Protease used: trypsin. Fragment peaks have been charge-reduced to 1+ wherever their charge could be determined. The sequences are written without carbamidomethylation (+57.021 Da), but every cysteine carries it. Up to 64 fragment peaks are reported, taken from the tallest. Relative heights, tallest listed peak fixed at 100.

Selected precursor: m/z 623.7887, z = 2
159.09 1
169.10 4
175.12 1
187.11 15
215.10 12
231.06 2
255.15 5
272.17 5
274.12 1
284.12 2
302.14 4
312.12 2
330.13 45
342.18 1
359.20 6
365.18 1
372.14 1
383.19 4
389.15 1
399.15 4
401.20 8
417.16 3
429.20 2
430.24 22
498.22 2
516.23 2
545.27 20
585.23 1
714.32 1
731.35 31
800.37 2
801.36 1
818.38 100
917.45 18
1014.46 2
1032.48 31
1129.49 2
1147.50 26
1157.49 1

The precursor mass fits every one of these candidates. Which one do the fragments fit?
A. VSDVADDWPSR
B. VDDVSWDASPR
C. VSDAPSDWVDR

B: VDDVSWDASPR. Compare the matched b and y ions: 6 for A, 14 for B and 4 for C.

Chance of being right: 0.99
Peak labels: 159.09 = Imm-W, 175.12 = y1, 187.11 = a2, 215.10 = b2, 231.06 = DD internal, 255.15 = y2-NH3, 272.17 = y2, 274.12 = SW internal, 302.14 = a3, 312.12 = b3-H2O, 330.13 = b3, 342.18 = y3-NH3, 359.20 = y3, 389.15 = SWD internal, 401.20 = a4, 417.16 = DDVS internal, 429.20 = b4, 430.24 = y4, 498.22 = b5-H2O, 516.23 = b5, 545.27 = y5, 714.32 = y6-NH3, 731.35 = y6, 800.37 = y7-H2O, 801.36 = y7-NH3, 818.38 = y7, 917.45 = y8, 1014.46 = y9-H2O, 1032.48 = y9, 1129.49 = y10-H2O, 1147.50 = y10